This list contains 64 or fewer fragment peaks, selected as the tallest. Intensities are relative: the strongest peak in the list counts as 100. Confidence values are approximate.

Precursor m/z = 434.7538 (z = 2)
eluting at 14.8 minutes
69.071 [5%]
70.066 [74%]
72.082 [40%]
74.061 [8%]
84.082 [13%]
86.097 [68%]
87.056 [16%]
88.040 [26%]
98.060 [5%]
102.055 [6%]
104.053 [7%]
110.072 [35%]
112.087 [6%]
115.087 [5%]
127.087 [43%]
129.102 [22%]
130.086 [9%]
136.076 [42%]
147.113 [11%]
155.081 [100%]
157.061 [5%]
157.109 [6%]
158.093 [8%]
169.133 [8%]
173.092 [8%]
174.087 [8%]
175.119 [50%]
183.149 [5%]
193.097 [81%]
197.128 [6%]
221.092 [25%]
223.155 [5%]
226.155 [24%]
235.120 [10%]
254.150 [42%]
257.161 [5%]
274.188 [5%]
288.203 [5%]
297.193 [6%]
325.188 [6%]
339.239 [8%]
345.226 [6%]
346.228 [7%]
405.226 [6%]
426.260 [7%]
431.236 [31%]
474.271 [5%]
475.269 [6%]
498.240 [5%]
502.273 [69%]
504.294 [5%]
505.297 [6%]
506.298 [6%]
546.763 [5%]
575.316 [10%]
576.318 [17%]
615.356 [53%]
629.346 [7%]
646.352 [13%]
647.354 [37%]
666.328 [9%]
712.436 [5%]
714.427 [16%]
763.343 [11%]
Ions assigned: Imm-P (70.066), Imm-V (72.082), Imm-L/I (86.097), Imm-R-17 (112.087), a2 (127.087), b2 (155.081), y1-18 (157.109), y1-17 (158.093), internal-PV-28 (169.133), y1 (175.119), internal-PV (197.128), a3 (226.155), b3 (254.150), y4 (431.236), y5 (502.273), y6 (615.356), y7 (714.427)
Peptide candidates:
#1 GPVIAGQAR	0.99
PTMs: none
Chemical formula: C37H65N13O11
Monoisotopic mass: 867.4926 Da
Error: +0.5 ppm
Bond coverage: 5 of 8
Order not fixed by the main ion series: G1-P2, G6-A8
Likely also present: GYATEAVR, charge 2, m/z 433.72; its peaks: b2 (221.092), y2 (274.188), y3 (345.226), y4 (474.271), y5 (575.316), y6 (646.352)

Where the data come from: Sample from Myxococcus xanthus DK 1622. Sample details: strain: DK1622 derivative. Peptides were generated by digestion with trypsin. Spectrometer: Q Exactive.